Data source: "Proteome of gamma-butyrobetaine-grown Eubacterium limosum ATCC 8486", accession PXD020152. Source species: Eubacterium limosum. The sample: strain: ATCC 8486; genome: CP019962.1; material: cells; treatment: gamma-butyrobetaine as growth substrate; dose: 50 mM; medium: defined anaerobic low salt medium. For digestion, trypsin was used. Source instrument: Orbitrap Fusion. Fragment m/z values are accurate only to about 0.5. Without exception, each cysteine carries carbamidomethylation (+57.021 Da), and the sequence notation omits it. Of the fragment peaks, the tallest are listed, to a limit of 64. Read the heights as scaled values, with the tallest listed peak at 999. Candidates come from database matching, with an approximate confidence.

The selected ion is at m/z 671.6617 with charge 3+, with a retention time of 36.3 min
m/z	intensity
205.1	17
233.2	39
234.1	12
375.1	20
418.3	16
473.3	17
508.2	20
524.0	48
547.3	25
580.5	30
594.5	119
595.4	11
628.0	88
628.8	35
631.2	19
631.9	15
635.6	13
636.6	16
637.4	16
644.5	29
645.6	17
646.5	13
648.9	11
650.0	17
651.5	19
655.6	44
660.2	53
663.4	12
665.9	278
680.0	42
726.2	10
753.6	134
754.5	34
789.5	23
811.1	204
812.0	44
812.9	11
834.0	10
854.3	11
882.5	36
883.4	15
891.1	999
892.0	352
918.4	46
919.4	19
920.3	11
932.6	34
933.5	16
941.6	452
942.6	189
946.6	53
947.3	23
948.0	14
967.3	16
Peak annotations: 233.2 -> b2 | 524.0 -> y9++ | 547.3 -> y5 | 580.5 -> y10++ | 594.5 -> y15+++ | 628.0 -> y16+++ | 644.5 -> y11++ | 660.2 -> y6 | 665.9 -> prec-H2O+++ | 680.0 -> y12++ | 753.6 -> y13++ | 789.5 -> y7 | 811.1 -> y14++ | 891.1 -> y15++ | 918.4 -> y8 | 919.4 -> y8 isotope | 932.6 -> y16-H2O++ | 941.6 -> y16++
Assignment: MTCDFAQLKEELEALSK
Confidence: very high
Chemical formula: C86H141N21O30S2 | Precursor error: +1.9 ppm | Bond coverage: 12 of 16 | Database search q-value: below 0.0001 | Organism: Eubacterium limosum | Neutral mass: 2011.963 Da | Residues whose order the peaks leave open: E13-K17